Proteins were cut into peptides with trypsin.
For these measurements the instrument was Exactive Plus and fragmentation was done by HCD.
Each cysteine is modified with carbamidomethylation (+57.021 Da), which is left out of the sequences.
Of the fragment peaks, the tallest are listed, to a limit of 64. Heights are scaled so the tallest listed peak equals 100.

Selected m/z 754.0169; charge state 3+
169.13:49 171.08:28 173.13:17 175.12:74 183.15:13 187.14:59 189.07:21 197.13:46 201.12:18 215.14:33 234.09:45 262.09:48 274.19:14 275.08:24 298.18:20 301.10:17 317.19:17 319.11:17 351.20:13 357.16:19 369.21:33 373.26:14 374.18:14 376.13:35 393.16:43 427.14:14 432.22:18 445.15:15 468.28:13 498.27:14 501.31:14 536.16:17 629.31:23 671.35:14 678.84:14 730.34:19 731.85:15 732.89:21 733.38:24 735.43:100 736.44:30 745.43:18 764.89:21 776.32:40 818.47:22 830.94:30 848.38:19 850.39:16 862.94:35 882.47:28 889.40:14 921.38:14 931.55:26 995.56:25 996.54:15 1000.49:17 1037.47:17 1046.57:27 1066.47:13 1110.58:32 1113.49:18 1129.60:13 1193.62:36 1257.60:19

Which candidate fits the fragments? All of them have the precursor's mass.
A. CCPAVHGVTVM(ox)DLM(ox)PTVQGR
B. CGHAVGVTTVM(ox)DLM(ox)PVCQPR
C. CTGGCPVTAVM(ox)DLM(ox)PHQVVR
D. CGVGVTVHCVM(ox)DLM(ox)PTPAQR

Candidate C.

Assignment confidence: very high
Ions assigned:
m/z 175.12: y1 +R
m/z 274.19: y2 +V
m/z 373.26: y3 +V
m/z 501.31: y4 +Q
m/z 735.43: y6 +PH
m/z 882.47: y7 +M(ox)
m/z 995.56: y8 +L
m/z 498.27: y8++
m/z 1110.58: y9 +D
m/z 1257.60: y10 +M(ox)
m/z 629.31: y10++
m/z 678.84: y11++ +V
m/z 764.89: y13++ +TA
m/z 862.94: y15++ +PV
m/z 262.09: b2 +CT
m/z 319.11: b3 +G
m/z 376.13: b4 +G
m/z 536.16: b5 +C
m/z 818.47: y7-CH4SO
m/z 931.55: y8-CH4SO
m/z 1046.57: y9-CH4SO
m/z 1193.62: y10-CH4SO
m/z 732.89: y13-CH4SO++
m/z 830.94: y15-CH4SO++
m/z 301.10: b3-H2O
m/z 234.09: a2
m/z 275.08: internal GGC
m/z 298.18: internal PVT
m/z 357.16: internal CPV
m/z 369.21: internal PVTA
m/z 468.28: internal PVTAV
m/z 733.38: y13-CH4SO++ isotope